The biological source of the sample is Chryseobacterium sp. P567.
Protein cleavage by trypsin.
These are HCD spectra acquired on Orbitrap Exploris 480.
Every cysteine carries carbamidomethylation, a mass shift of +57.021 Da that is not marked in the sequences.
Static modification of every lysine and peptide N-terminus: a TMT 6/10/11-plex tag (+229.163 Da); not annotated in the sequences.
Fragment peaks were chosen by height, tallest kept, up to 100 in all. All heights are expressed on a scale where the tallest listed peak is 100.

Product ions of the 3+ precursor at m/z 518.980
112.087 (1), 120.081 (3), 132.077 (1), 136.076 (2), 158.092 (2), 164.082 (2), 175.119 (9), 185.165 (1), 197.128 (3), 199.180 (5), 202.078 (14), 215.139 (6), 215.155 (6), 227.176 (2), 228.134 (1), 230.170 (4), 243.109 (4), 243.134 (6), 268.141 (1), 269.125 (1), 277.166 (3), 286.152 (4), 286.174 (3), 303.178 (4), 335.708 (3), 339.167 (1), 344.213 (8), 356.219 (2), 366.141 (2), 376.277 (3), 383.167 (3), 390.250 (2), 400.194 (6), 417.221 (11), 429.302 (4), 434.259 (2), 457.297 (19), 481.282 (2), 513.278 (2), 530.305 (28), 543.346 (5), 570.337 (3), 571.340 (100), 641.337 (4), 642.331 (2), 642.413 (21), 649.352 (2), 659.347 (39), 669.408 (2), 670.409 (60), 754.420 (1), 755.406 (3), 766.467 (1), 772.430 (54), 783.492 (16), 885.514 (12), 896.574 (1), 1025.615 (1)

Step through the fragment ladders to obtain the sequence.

Converting the precursor at m/z 518.980 (3+) to neutral mass gives 1553.918 Da.

Beginning at water plus a proton (19.018), read the y ions from the C-terminus:
y1 175.119: +156.101 = R
y2 303.178: +128.059 = Q
y3 417.221: +114.043 = N
y4 530.305: +113.084 = L/I
y5 659.347: +129.042 = E
y6 772.430: +113.083 = L/I
y7 885.514: +113.084 = L/I
Step from the last y ion to MH+: 669.41 = a gap, not read here

b ions in order from the N-terminus, measured from a proton (1.007):
b(n) 344.213: +343.206 = maybe N, or G + G, after taking off the terminal +229.16
b(n) 457.297: +113.084 = L/I
b(n) 571.340: +114.043 = N
b(n) 670.409: +99.069 = V
b(n) 783.492: +113.083 = L/I
b(n) 896.574: +113.082 = L/I
b(n) 1025.615: +129.041 = E

Putting the steps together: (343.206 Da)LNVLLELNQR. This is not a full sequence. Leu and Ile weigh the same, so both are written L.

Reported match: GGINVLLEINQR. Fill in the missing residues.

(+229.16)-GG weighs 343.206, for the gap of 343.206.
Total: 1553.909 Da calculated, 1553.918 Da from the precursor.

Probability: 90%
Marked peaks: y1 at 175.12; y2 at 303.18; y3 at 417.22; y4 at 530.31; y5 at 659.35; y6 at 772.43; y7 at 885.51; b2 at 344.21; b3 at 457.30; b4 at 571.34; b5 at 670.41; b6 at 783.49; b7 at 896.57; b8 at 1025.62; y1-NH3 at 158.09; y2-NH3 at 286.15; y3-NH3 at 400.19; y4-NH3 at 513.28; y5-H2O at 641.34; y6-H2O at 754.42; y6-NH3 at 755.41; y7-H2O^2 at 434.26; b6-NH3 at 766.47; a3 at 429.30; a4 at 543.35; a5 at 642.41; LL-CO internal at 199.18; LE-CO internal at 215.14; LL internal at 227.18; IN internal at 228.13; NQ internal at 243.11; LE internal at 243.13; LLE internal at 356.22; imm(R-NH3) at 112.09; cleaved tag at 230.17